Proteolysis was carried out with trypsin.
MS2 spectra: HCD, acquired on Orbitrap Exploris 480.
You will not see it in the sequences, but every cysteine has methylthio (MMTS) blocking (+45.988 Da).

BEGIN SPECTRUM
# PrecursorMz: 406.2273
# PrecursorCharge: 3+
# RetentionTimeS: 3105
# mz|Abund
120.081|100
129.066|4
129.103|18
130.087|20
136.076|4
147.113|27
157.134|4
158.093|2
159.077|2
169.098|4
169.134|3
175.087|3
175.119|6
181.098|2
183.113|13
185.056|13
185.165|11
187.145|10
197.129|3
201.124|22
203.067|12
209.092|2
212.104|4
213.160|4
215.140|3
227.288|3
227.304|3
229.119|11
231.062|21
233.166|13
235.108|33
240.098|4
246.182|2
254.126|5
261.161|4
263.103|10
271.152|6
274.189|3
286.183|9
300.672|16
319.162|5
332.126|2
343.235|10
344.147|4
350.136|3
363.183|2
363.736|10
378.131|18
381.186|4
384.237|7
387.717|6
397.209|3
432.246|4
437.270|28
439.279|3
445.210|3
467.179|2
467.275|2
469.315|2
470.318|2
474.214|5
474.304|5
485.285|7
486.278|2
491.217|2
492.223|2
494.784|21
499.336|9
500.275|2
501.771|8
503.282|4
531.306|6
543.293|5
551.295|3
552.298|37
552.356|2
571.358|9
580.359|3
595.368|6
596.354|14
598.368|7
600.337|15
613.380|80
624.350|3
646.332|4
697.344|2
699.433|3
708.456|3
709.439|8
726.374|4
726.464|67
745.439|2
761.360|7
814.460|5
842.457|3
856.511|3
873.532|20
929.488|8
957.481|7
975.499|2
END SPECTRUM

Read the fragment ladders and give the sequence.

At charge 3+, a precursor m/z of 406.2273 gives a neutral mass of 1215.660 Da.

Take water plus a proton (19.018) as the start and read the y series from the C-terminus:
y1 147.113: +128.095 = K
y2 246.182: +99.069 = V
y3 343.235: +97.053 = P
y4 499.336: +156.101 = R
y5 613.380: +114.044 = N
y6 726.464: +113.084 = L/I
y7 873.532: +147.068 = F
Subtract the last y ion from the whole peptide (MH+): 343.14 = an open gap

b ions: N-terminus first, starting mass one proton (1.007):
b2 229.119: +228.112 = a gap that could be D + L/I, or E + V, or M + P
b3 344.147: +115.028 = a mass that would fit D
b4 491.217: +147.070 = F

That gives <gap 228.112><gap 115.028>FLNRPVK; these steps do not settle the rest. Mass does not tell L from I, so L stands for either.

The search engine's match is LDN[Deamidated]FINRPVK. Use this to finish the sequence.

LD accounts for the 228.112 gap (calc. 228.111).
N[Deamidated] accounts for the 115.028 gap (calc. 115.027).
Total: 1215.661 Da calculated, 1215.660 Da from the precursor.

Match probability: 99%
Peak identities: 147.113 = y1; 246.182 = y2; 343.235 = y3; 499.336 = y4; 613.380 = y5; 726.464 = y6; 363.736 = y6^2+; 873.532 = y7; 437.270 = y7^2+; 494.784 = y8^2+; 552.298 = y9^2+; 229.119 = b2; 344.147 = b3; 491.217 = b4; 129.103 = y1-H2O; 130.087 = y1-NH3; 596.354 = y5-NH3; 709.439 = y6-NH3; 856.511 = y7-NH3; 543.293 = y9-H2O^2+; 201.124 = a2; 169.134 = int PV-CO; 197.129 = int PV; 203.067 = int DN[Deamidated]-CO; 231.062 = int DN[Deamidated]; 233.166 = int FI-CO; 235.108 = int N[Deamidated]F-CO; 261.161 = int FI; 263.103 = int N[Deamidated]F; 271.152 = int NR; 378.131 = int DN[Deamidated]F; 384.237 = int INR; 467.275 = int NRPV; 531.306 = int FINR; 120.081 = imm F